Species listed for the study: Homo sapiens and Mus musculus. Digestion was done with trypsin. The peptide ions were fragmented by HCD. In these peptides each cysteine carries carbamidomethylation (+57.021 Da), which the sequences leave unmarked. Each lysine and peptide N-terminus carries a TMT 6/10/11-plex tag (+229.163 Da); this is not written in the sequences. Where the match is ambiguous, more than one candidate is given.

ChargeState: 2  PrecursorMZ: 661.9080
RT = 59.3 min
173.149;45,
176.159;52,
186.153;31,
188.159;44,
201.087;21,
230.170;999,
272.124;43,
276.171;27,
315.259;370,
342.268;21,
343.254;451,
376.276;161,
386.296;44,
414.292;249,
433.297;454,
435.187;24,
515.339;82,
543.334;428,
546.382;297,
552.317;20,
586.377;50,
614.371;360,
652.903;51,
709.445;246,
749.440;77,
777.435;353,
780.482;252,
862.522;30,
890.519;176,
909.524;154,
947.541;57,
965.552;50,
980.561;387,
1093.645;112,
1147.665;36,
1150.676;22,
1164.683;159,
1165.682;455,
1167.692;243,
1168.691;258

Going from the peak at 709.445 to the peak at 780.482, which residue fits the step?
It works out to 71.037, which fits alanine (A) (residue mass 71.037).

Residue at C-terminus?
Lysine, written K.

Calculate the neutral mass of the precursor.
That works out to 1321.801 Da: (m/z − 1.00728) × 2.

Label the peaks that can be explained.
{"y1 +K": 376.276, "y2 +G": 433.297, "y3 +L": 546.382, "y4 +Y": 709.445, "y5 +A": 780.482, "y6 +E": 909.524, "y7 +A": 980.561, "b1 +I": 343.254, "b2 +A": 414.292, "b3 +E": 543.334, "b4 +A": 614.371, "b5 +Y": 777.435, "b6 +L": 890.519, "b7 +G": 947.541, "a1": 315.259, "a2": 386.296, "a3": 515.339, "a4": 586.377, "a5": 749.440, "a6": 862.522, "p-H2O(2+)": 652.903, "int(AE)": 201.087, "int(AEA)": 272.124, "int(AEAY)": 435.187, "cleaved tag": 230.170}

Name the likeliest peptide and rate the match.
1) IAEAYLGK (confident, 99%)

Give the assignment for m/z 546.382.
Peak m/z 546.382 -> y3: the last 3 residues (LGK), charge 1+.

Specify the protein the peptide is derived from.
Heat shock cognate 71 kDa protein (HSPA8, P11142, Homo sapiens), residues 130 to 137; the same sequence is also encoded elsewhere (other genes: 1).